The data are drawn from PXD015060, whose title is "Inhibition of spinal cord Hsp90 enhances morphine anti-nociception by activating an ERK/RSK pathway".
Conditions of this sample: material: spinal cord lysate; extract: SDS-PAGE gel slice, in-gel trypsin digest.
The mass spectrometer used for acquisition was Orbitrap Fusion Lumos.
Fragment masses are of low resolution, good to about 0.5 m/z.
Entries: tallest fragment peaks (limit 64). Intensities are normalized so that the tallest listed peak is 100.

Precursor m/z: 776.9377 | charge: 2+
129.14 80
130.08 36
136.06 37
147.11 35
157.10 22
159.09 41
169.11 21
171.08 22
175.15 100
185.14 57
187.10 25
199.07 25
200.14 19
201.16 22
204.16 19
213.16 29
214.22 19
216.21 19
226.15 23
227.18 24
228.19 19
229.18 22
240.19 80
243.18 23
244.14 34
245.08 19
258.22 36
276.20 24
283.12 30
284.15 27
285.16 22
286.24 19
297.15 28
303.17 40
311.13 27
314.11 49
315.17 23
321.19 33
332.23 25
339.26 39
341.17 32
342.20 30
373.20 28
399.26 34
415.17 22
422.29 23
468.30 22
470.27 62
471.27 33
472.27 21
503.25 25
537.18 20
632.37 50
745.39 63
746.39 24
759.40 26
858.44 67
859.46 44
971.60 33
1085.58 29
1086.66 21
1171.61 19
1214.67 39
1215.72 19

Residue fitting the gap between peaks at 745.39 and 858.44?
That is a gap of 113.05, so it matches leucine or isoleucine (L/I) (residue mass 113.08).

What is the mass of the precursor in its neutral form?
Evaluating 2 × (m/z − 1.00728) gives 1551.861 Da.

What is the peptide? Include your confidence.
  [-17.0265]-QKVENLLLEAEKR: 99%

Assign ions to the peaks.
175.15: y1
240.19: b2
858.44: y7
745.39: y6
632.37: y5
859.46: y7 isotope
303.17: y2
339.26: b3
1214.67: y10
971.60: y8
321.19: b3-H2O
1085.58: y9
373.20: y6 2+
311.13: a3
503.25: y4
746.39: y6 isotope
468.30: b4
157.10: y1-H2O
415.17: y3-NH3
1086.66: y9 isotope
1215.72: y10 isotope

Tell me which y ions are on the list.
y1, y2, y4, y5, y6, y7, y8, y9 and y10.